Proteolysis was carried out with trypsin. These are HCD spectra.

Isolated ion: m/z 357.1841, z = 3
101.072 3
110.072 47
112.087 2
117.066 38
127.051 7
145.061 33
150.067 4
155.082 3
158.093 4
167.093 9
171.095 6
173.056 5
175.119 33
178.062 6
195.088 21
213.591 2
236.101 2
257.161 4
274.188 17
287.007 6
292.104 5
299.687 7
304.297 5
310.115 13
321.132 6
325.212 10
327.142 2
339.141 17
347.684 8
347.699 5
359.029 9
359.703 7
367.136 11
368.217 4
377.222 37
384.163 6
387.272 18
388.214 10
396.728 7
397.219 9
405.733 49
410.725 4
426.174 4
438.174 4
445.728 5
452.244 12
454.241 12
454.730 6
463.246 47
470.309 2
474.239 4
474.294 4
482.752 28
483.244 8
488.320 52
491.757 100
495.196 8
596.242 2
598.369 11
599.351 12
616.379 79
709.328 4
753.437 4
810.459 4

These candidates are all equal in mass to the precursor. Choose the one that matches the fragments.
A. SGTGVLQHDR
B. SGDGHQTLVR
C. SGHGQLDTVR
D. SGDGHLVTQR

Answer: B
Matched b and y ions per candidate: 4 for A, 12 for B, 6 for C and 9 for D.

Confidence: secure
Ions assigned: 491.757 y9++; 616.379 y5; 488.320 y4; 405.733 y7++; 463.246 y8++; 110.072 immonium H; 117.066 a2; 377.222 y6++; 145.061 b2; 175.119 y1; 482.752 y9-H2O++; 195.088 internal GH; 387.272 y3; 274.188 y2; 310.115 internal DGH; 454.241 y8-H2O++; 599.351 y5-NH3; 598.369 y5-H2O; 367.136 internal GDGH; 167.093 internal GH-CO; 397.219 y7-NH3++; 483.244 y9-NH3++; 299.687 y5-H2O++; 127.051 b2-H2O; 396.728 y7-H2O++; 454.730 y8-NH3++; 173.056 internal GD; 368.217 y6-H2O++; 438.174 internal DGHQ; 753.437 y6; 257.161 y2-NH3; 158.093 y1-NH3; 810.459 y7; 101.072 immonium Q; 470.309 y4-H2O; 112.087 immonium R-NH3